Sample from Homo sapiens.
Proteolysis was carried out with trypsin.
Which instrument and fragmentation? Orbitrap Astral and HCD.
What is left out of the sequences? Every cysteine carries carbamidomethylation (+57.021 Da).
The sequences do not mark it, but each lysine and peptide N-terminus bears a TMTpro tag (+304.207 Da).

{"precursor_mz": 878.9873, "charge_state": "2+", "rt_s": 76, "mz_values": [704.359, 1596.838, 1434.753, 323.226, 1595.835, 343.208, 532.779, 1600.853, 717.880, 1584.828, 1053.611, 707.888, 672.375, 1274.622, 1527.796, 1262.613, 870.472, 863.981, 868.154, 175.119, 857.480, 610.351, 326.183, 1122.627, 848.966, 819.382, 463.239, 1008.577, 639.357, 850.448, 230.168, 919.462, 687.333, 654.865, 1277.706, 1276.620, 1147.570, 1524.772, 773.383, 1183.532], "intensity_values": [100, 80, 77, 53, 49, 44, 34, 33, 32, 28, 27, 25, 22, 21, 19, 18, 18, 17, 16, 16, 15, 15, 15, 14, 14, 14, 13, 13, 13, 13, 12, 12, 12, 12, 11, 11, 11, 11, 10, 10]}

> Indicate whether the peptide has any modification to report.
Modifications to report: none.

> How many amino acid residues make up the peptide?
11 residues long.

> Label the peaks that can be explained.
175.119: y1
326.183: y3-NH3
343.208: y3
463.239: y4-NH3
639.357: b7 2+
654.865: y9 2+
687.333: y6-NH3
704.359: y6
707.888: b8 2+
819.382: y7
870.472: p-NH3 2+
1053.611: b5
1122.627: b6-H2O
1277.706: b7

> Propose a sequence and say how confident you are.
GSGKDSHHPAR
Est. probability: 99%
Lower-ranked matches: none found

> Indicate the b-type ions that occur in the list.
b5, b7 and b8.

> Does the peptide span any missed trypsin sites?
n = 1; after K4.

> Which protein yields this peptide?
Myelin basic protein (MBP, P02686), residues 189 to 199.

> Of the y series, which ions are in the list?
y1, y3, y6, y7 and y9.